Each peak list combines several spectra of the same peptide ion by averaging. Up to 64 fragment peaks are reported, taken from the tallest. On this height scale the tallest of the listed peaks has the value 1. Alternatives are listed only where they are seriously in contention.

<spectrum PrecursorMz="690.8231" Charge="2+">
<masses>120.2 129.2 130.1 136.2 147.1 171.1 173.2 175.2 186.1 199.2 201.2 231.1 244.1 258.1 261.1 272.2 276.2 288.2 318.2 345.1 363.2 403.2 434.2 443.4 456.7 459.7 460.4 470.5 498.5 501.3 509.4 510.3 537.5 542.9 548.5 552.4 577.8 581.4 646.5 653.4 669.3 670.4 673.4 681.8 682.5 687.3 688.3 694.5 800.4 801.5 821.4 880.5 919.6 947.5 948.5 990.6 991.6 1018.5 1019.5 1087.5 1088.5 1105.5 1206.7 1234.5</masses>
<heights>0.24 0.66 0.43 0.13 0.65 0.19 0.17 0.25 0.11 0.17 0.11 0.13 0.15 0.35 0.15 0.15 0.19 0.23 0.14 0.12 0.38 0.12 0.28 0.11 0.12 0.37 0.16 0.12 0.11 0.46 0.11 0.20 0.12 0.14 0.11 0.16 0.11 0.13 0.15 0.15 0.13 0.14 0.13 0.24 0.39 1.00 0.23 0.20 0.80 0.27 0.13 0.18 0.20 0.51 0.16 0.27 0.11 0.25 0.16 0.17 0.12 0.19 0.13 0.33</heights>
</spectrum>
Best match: RDNDADLFASEK [secure, 99%]
PTMs: none; Formula: C57H89N17O23; Calculated monoisotopic mass: 1379.6317 Da; Backbone bonds with an ion: 9 of 11
Fragment annotation: 120.2 F immonium | 129.2 a1 | 147.1 y1 | 244.1 a2 | 272.2 b2 | 276.2 y2 | 363.2 y3 | 434.2 y4 | 498.5 y9²⁺ | 501.3 b4 | 581.4 y5 | 669.3 b6-H2O | 670.4 b6-NH3 | 681.8 prec-H2O²⁺ | 687.3 b6 | 688.3 b6+i | 694.5 y6 | 800.4 b7 | 801.5 b7+i | 880.5 y8 | 947.5 b8 | 948.5 b8+i | 1018.5 b9 | 1019.5 b9+i | 1087.5 b10-H2O | 1105.5 b10 | 1234.5 b11

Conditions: The sample was obtained from Zea mays. Method used for fragmentation: HCD. Low-resolution MS/MS; allow 0.5 m/z on fragment masses.